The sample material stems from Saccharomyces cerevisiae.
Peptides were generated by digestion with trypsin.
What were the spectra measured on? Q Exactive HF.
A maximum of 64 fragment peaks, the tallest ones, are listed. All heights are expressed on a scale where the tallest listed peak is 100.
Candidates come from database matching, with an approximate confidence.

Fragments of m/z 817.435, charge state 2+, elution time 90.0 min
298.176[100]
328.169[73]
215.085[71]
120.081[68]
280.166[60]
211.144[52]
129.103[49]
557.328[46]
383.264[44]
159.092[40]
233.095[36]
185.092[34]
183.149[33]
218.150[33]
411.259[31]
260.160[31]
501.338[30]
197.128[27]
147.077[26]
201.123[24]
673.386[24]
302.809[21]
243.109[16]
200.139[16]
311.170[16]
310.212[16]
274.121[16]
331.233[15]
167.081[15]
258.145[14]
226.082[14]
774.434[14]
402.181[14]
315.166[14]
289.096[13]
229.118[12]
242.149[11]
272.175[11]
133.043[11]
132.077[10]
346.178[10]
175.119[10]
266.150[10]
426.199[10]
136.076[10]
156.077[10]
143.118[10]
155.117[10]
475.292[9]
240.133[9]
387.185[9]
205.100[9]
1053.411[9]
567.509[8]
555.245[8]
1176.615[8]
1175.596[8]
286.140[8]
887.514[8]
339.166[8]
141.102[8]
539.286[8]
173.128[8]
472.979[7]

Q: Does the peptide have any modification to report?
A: Yes, this peptide has carbamidomethylation on C5.

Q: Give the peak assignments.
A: 218.150 -> y2, 331.233 -> y3, 501.338 -> y5, 673.386 -> y7, 774.434 -> y8, 887.514 -> y9, 1175.596 -> y11, 233.095 -> b2, 346.178 -> b3, 129.103 -> y1-18, 200.139 -> y2-18, 201.123 -> y2-17, 215.085 -> b2-18, 328.169 -> b3-18, 205.100 -> a2, 286.140 -> internal DGI, 387.185 -> internal LTGD, 402.181 -> internal LC[Carbamidomethyl]Q, 133.043 -> Imm-C(cam)

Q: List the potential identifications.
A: MTILC[Carbamidomethyl]QLTGDGILAK (confident, 99%)

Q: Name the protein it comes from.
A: Protein SPA2 (SPA2, P23201), residues 1401 to 1415.